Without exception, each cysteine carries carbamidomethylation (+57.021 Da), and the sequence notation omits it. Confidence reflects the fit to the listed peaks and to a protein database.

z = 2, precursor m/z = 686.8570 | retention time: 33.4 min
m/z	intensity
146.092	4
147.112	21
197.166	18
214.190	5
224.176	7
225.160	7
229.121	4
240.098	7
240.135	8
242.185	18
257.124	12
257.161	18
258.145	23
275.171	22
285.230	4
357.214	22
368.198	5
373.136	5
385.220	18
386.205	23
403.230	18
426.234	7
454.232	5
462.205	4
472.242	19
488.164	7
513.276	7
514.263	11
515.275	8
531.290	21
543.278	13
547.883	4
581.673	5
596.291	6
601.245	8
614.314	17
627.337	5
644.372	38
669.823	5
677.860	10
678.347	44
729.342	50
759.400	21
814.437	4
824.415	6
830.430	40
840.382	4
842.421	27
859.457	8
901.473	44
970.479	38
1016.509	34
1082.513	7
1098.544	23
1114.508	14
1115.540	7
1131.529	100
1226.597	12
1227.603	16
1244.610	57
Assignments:
  147.112 y1
  275.171 y2
  403.230 y3
  531.290 y4
  644.372 y5
  759.400 y6
  830.430 y7
  901.473 y8
  1016.509 y9
  1131.529 y10
  1244.610 y11
  242.185 b2
  357.214 b3
  472.242 b4
  543.278 b5
  614.314 b6
  729.342 b7
  842.421 b8
  970.479 b9
  1098.544 b10
  1226.597 b11
  257.161 y2-H2O
  258.145 y2-NH3
  385.220 y3-H2O
  386.205 y3-NH3
  513.276 y4-H2O
  514.263 y4-NH3
  627.337 y5-NH3
  1114.508 y10-NH3
  224.176 b2-H2O
  225.160 b2-NH3
  454.232 b4-H2O
  824.415 b8-H2O
  214.190 a2
  677.860 precursor-H2O²⁺
  678.347 precursor-NH3²⁺
  257.124 int. QQ
  373.136 int. DDAA
  1227.603 b11 isotope
What it could be:
1. KLDDAADLQQQK (confidence 99%)
Mods: none | Chemical formula: C57H97N17O22 | Calculated monoisotopic mass: 1371.6994 Da | Error: +0.0 ppm | Bonds covered: 11 of 11 | Measured neutral mass: 1371.699 Da | Order taken from the database: none

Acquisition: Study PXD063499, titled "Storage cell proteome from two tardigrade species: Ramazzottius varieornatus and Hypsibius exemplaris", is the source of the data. Organisms in this study: Ramazzottius varieornatus and Hypsibius exemplaris. Protease used: trypsin. The measurements used Orbitrap Exploris 480 as the mass spectrometer and HCD for fragmentation.